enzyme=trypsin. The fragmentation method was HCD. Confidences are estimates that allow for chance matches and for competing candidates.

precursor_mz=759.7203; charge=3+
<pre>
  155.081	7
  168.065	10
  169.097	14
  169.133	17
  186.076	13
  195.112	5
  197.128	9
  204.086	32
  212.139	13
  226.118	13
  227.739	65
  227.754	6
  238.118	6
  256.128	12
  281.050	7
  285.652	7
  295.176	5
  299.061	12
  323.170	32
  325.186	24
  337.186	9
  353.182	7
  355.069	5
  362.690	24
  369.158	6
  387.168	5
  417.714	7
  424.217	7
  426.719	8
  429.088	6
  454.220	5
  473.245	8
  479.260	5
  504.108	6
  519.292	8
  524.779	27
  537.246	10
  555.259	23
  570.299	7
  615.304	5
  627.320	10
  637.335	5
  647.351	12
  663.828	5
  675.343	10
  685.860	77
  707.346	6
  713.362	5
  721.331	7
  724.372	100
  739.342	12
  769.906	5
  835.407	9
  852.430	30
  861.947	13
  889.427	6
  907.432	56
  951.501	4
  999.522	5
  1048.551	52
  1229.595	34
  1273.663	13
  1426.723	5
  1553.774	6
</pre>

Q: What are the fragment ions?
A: 473.245 (y5), 570.299 (y6), 285.652 (y6++), 627.320 (y7), 724.372 (y8), 362.690 (y8++), 852.430 (y9), 426.719 (y9++), 951.501 (y10), 1048.551 (y11), 524.779 (y11++), 1273.663 (y13), 637.335 (y13++), 685.860 (y14++), 769.906 (y16++), 861.947 (y18++), 169.097 (b2), 337.186 (b4), 424.217 (b5), 555.259 (b6), 739.342 (b8), 907.432 (b10), 1229.595 (b13), 1553.774 (b16), 707.346 (y8-NH3), 835.407 (y9-NH3), 417.714 (y9-H2O++), 537.246 (b6-H2O), 721.331 (b8-H2O), 889.427 (b10-H2O), 155.081 (internal-PG), 169.133 (internal-PV-CO), 195.112 (internal-PP), 197.128 (internal-PV), 226.118 (internal-PQ), 238.118 (internal-PAS-H2O), 256.128 (internal-PAS), 323.170 (internal-PPQ), 325.186 (internal-QPV), 353.182 (internal-PSPA), 387.168 (internal-PASM), 479.260 (internal-PVQPG), 519.292 (internal-PPQPV), 647.351 (internal-PPQPVQ)

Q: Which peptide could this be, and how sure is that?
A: PAPASMPSPAPPQPVQPGPPGGSR
Estimated probability: 99%
Alternatives: none close

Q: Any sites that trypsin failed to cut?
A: Missed cleavages: none.

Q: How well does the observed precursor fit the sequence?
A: Using the theoretical m/z of 759.7197, one obtains an error of +0.8 ppm.

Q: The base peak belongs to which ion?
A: The ion observed at m/z 724.372 is y8. It represents the last 8 residues (PGPPGGSR), charge 1+.